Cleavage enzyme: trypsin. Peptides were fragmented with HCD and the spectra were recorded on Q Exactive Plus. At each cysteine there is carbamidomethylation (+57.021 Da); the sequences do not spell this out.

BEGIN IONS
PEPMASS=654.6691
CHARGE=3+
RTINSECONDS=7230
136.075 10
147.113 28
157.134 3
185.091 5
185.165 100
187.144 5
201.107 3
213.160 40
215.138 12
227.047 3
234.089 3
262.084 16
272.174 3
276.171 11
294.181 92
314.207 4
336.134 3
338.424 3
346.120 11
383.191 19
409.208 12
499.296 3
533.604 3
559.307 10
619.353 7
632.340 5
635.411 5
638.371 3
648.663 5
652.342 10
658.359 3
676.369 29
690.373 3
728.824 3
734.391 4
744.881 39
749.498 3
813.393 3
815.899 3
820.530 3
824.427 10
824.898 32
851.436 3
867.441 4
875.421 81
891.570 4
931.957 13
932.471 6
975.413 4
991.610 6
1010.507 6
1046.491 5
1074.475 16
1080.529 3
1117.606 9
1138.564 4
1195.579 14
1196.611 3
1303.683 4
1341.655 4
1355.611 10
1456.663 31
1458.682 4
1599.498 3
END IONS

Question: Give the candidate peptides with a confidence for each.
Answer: VLTCGQWGERVPGLDFK (99%)

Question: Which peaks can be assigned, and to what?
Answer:
147.113	y(1)
294.181	y(2)
409.208	y(3)
676.369	y(6)
1117.606	y(10)
559.307	y(10)²⁺
1303.683	y(11)
652.342	y(11)²⁺
744.881	y(13)²⁺
824.898	y(14)²⁺
875.421	y(15)²⁺
931.957	y(16)²⁺
213.160	b(2)
314.207	b(3)
276.171	y(2)-H2O
658.359	y(6)-H2O
815.899	y(14)-H2O²⁺
185.165	a(2)
648.663	prec-H2O³⁺
187.144	internal-LT-CO
215.138	internal-LT
234.089	internal-TC-CO
262.084	internal-TC
346.120	internal-CGQ
383.191	internal-PGLD

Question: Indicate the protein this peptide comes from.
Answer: Bifunctional purine biosynthesis protein PurH (purH, Q8X611, Escherichia coli), residues 364 to 380.

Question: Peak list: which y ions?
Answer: y1, y2, y3, y6, y10, y11, y13, y14, y15 and y16.

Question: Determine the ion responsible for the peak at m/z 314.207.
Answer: Peak m/z 314.207 -> b(3): the first 3 residues (VLT), charge 1+.